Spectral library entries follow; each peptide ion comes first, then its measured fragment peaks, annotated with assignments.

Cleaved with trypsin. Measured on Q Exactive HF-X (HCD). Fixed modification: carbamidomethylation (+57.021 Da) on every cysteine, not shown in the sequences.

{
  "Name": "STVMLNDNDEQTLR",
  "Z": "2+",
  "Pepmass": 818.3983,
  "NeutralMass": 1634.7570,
  "mz": [113.073,129.104,133.045,136.063,136.077,147.115,161.076,171.078,175.122,187.147,189.071,189.090,215.143,217.140,231.121,235.111,270.149,288.160,299.176,300.936,318.153,335.197,347.132,348.074,349.156,358.214,370.213,374.106,389.257,391.204,402.278,419.201,420.195,431.761,439.110,448.283,517.319,533.276,565.343,646.364,665.303,666.395,668.390,725.387,736.341,761.393,762.398,807.378,875.432,880.526,918.503,920.464,990.460,1033.527,1039.524,1064.522,1087.478,1104.525,1125.377,1217.597,1252.586,1348.637,1572.658,1574.640],
  "int": [9,18,12,17,11,24,11,9,18,89,10,13,30,10,12,10,71,45,9,17,9,41,12,12,25,14,9,10,12,8,9,19,37,24,13,12,8,9,11,12,13,74,13,8,29,10,11,37,21,39,10,12,34,21,12,18,11,100,12,48,20,23,34,10],
  "assignment": ["","","","","","","","b2-18","y1","","","b2","","","","","b3-18","b3","","","","","","","","","","","y3","","","b4","","","","","y4","","","y5","","","","","","y6","","","y7","","","","y8","","","","y9-17","","","y10","","y11","",""]
}
P(correct): 99%

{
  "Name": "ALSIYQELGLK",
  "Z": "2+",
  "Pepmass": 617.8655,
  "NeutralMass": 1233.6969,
  "mz": [101.073,110.073,120.083,129.104,130.088,136.078,143.120,147.115,155.120,157.136,159.094,169.136,173.131,175.122,184.074,185.131,187.148,199.183,201.126,212.106,215.142,217.140,226.123,227.179,233.168,242.190,245.135,249.164,254.154,256.205,260.201,261.164,267.247,272.164,277.159,292.134,313.199,317.224,339.245,357.254,358.221,367.241,373.286,389.262,421.177,425.744,430.309,443.312,447.226,448.264,471.310,501.277,504.331,536.326,559.352,670.390,687.415,733.438,740.876,850.479,919.445,950.497,963.561,1050.598],
  "int": [5,5,15,16,8,13,5,29,3,62,3,4,28,4,3,34,5,15,10,4,4,14,5,8,9,6,75,5,15,5,48,4,3,18,4,4,5,10,7,3,100,5,34,3,4,6,9,12,4,10,10,4,10,5,8,5,12,4,5,51,3,3,12,38],
  "assignment": ["Imm-Q","","","y1-18","y1-17","Imm-Y","","y1","","a2","","","LS-28 internal","","","b2","","","LS internal","","","","","","","y2-18","","IY-28 internal","b3-18","","y2","","","b3","IY internal","YQ internal","","y3","","","","b4-18","","","YQE internal","y7^2","y4","","","","","","","","y5","y6-17","y6","","","y7","","","y8","y9"]
}
P(correct): 99%

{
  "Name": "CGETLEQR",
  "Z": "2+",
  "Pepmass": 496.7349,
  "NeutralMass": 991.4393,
  "mz": [102.057,104.972,110.073,116.018,126.057,127.052,129.104,130.089,133.045,133.063,136.064,144.014,147.115,157.136,158.095,169.100,171.081,173.040,175.122,189.090,190.067,201.036,217.086,217.780,218.063,218.085,240.138,275.214,300.914,300.953,303.182,304.119,319.111,328.336,330.081,347.108,352.537,360.655,414.215,415.211,419.228,419.287,426.240,430.146,430.884,431.131,432.226,444.250,479.215,487.732,488.226,527.291,528.287,545.312,576.305,612.346,646.362,683.383,742.406,757.396,775.409,777.434,832.429,848.095],
  "int": [20,5,6,5,5,26,36,10,68,8,14,6,10,6,6,11,7,7,21,23,20,22,18,18,59,9,13,8,12,11,65,9,6,6,7,63,6,6,10,6,11,9,13,10,8,15,61,9,10,36,22,6,6,59,14,10,100,9,6,16,54,7,58,6],
  "assignment": ["Imm-E","","","","","","","","a1","","","","","","y1-17","","","","y1","","a2","","","","b2","","","","","","y2","","a3","","","b3","","","y3-18","","","","","b4-18","","","y3","","","prec-18^2","prec-17^2","","y4-17","y4","","","y5","","","y6-18","y6","","y7",""]
}
P(correct): 99%

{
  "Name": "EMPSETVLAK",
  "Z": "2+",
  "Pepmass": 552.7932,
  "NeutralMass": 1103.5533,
  "mz": [101.073,102.057,104.055,110.073,120.083,129.104,130.088,136.064,136.078,143.120,147.115,157.099,157.136,159.115,167.084,171.115,173.131,175.122,181.099,185.095,185.131,187.111,193.100,201.126,215.088,218.153,221.096,233.099,243.083,254.154,258.149,260.201,261.094,282.185,292.133,293.137,296.128,300.918,312.054,314.139,331.238,397.178,404.222,406.220,413.745,415.184,422.748,430.309,436.264,494.775,496.245,514.257,517.292,531.358,581.335,627.344,660.402,698.384,747.435,757.422,807.438,822.415,844.489,991.487],
  "int": [4,5,3,4,8,20,9,15,21,4,21,9,8,3,30,4,7,5,4,49,9,3,13,6,6,9,3,47,4,3,3,17,8,6,16,20,6,4,4,5,11,5,24,7,5,5,100,4,6,4,6,7,4,8,4,8,14,4,33,4,11,7,50,7],
  "assignment": ["","a1","Imm-M","","","y1-18","y1-17","","","","y1","PS-28 internal","LA-28 internal","","PS-18 internal","","","","","PS internal","LA internal","","","y2-17","","y2","","a2","b2-18","","","","b2","","","","PSE-18 internal","","","PSE internal","y3","","","","y8-18^2","","y8^2","y4","","","","PSETV internal","","y5","","PSETVL internal","y6","","y7","","","","y8",""]
}
P(correct): 90%
Close rivals: EMPSETVIAK	5%